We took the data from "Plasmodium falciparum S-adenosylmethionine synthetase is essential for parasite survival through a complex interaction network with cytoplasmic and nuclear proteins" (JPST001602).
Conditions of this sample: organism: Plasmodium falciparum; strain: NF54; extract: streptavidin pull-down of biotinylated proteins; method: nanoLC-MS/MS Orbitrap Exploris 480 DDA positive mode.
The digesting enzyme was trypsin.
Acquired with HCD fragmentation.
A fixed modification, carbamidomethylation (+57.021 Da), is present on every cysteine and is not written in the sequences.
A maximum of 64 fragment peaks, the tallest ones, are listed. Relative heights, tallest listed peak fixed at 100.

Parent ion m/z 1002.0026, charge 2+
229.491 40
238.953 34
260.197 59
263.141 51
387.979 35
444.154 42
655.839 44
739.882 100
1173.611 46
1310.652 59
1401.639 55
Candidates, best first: {"VYFDPAHESGAINVNEIK": "strong"}
PTMs: none
Theoretical neutral mass: 2001.9796 Da
Mass error: +5.5 ppm
Share of listed intensity explained: 73%
Observed mass: 2001.991 Da
Residues whose order the peaks leave open: V1-Y2, F3-D4, P5-A6, E8-N13, V14-E16, I17-K18
Assignments: 260.197 is y2+, 263.141 is b2+, 655.839 is y12++, 739.882 is y14++, 1173.611 is y11+, 1310.652 is y12+, 1401.639 is b13+